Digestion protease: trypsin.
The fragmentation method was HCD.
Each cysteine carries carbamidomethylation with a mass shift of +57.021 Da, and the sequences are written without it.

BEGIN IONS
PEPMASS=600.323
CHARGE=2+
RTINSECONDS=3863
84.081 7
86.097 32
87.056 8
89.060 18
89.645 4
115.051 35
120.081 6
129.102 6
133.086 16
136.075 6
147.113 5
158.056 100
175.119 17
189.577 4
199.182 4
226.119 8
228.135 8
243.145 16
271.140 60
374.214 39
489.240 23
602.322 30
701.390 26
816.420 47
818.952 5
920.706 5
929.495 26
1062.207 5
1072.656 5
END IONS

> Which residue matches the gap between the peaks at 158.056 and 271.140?
The separation is 113.084, consistent with leucine or isoleucine (L/I) at residue mass 113.084.

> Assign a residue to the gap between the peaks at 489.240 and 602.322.
Delta = 113.082; match: leucine or isoleucine (L/I) (residue mass 113.084).

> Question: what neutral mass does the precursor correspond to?
By the relation M = (m/z − 1.00728) × 2, M is 1198.631 Da.

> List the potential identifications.
[Carbamyl]-NLLDVIDQAR (secure)

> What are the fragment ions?
y1 (175.119), y3 (374.214), y4 (489.240), y5 (602.322), y6 (701.390), y7 (816.420), y8 (929.495), b1 (158.056), b2 (271.140), a2 (243.145), immonium L/I (86.097), immonium N (87.056)